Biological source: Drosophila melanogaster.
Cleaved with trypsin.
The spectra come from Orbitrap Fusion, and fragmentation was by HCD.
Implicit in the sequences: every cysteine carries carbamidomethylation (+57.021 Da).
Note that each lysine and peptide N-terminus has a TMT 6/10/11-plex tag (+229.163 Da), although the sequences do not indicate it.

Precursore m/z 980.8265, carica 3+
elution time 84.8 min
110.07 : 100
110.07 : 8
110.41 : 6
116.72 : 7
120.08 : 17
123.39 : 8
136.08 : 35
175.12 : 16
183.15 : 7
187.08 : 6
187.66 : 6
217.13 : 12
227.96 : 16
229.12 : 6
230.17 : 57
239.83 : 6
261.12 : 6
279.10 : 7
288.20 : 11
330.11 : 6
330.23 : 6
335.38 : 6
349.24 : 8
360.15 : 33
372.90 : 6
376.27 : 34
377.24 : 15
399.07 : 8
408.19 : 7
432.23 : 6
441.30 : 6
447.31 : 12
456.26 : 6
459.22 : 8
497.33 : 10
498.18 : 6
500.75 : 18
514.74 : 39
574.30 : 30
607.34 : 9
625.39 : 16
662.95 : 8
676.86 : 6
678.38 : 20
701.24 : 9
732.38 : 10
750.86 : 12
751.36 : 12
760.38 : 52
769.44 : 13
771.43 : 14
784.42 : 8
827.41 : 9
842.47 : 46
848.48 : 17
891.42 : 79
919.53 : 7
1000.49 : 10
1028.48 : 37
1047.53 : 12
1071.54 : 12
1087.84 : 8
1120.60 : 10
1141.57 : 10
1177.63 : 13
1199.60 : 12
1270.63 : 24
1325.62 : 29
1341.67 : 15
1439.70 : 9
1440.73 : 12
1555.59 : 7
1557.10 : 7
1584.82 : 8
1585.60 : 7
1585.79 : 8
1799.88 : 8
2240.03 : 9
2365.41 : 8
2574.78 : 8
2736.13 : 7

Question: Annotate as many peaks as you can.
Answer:
m/z 175.12: y1 +R
m/z 288.20: y2 +L
m/z 771.43: y7
m/z 842.47: y8 +A
m/z 1071.54: y11 +GGD
m/z 1199.60: y13 +GA
m/z 1270.63: y14 +A
m/z 1341.67: y15 +A
m/z 1440.73: y16 +V
m/z 1799.88: y19 +PFD
m/z 574.30: b3 +QSE
m/z 760.38: b4 +W
m/z 891.42: b5 +M
m/z 1028.48: b6 +H
m/z 514.74: b6++
m/z 1141.57: b7 +L
m/z 750.86: b10++ +PFD
m/z 330.23: a1
m/z 732.38: a4
m/z 1000.49: a6
m/z 360.15: internal PFD
m/z 459.22: internal PFDV
m/z 110.07: Imm-H
m/z 120.08: Imm-F
m/z 230.17: cleaved tag
m/z 751.36: b10++ M+1

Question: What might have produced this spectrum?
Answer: QSEWMHLPFDVAAGAGGDAPSVAELR
Assignment confidence: high
Close rivals: none

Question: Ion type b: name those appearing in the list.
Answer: b3, b4, b5, b6, b7 and b10.

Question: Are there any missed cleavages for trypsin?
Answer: Zero missed sites.

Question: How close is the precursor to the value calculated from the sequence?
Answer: The theoretical value, m/z 980.8219, yields a relative error of +4.7 ppm.